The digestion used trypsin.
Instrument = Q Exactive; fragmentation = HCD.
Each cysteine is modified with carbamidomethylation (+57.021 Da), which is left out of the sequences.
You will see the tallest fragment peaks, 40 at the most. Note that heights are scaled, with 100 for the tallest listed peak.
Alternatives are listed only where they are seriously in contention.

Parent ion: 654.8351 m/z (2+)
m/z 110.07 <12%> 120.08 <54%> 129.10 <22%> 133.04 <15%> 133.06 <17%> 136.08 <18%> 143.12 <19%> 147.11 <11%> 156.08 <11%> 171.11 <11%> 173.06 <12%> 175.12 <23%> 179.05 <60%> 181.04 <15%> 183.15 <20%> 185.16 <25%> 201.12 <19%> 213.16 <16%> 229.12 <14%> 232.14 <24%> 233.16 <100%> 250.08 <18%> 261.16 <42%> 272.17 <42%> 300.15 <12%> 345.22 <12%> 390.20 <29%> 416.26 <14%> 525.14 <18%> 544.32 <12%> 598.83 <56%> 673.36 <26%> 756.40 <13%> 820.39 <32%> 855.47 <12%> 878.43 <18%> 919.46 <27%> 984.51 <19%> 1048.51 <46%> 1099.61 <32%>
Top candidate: FIEVM[Oxidation]EQALGR, 99%
Modified residues: oxidation on M5 | Elemental formula: C57H93N15O18S | Monoisotopic mass: 1307.6544 Da | Explained intensity: 55% | Observed mass: 1307.656 Da | Specificity: one end was not made by the enzyme | Residues whose order the peaks leave open: F1-I2
Assigned peaks:
m/z 110.07 <12%>(none) 120.08 <54%>(imm F) 129.10 <22%>(none) 133.04 <15%>(none) 133.06 <17%>(none) 136.08 <18%>(none) 143.12 <19%>(internal-LG-CO) 147.11 <11%>(none) 156.08 <11%>(none) 171.11 <11%>(internal-LG) 173.06 <12%>(none) 175.12 <23%>(y1) 179.05 <60%>(none) 181.04 <15%>(none) 183.15 <20%>(none) 185.16 <25%>(none) 201.12 <19%>(internal-EV-CO) 213.16 <16%>(none) 229.12 <14%>(internal-EV) 232.14 <24%>(y2) 233.16 <100%>(a2) 250.08 <18%>(none) 261.16 <42%>(b2) 272.17 <42%>(none) 300.15 <12%>(none) 345.22 <12%>(y3) 390.20 <29%>(b3) 416.26 <14%>(y4) 525.14 <18%>(none) 544.32 <12%>(y5) 598.83 <56%>(none) 673.36 <26%>(y6) 756.40 <13%>(y7-CH4SO) 820.39 <32%>(y7) 855.47 <12%>(y8-CH4SO) 878.43 <18%>(none) 919.46 <27%>(y8) 984.51 <19%>(y9-CH4SO) 1048.51 <46%>(y9) 1099.61 <32%>(none)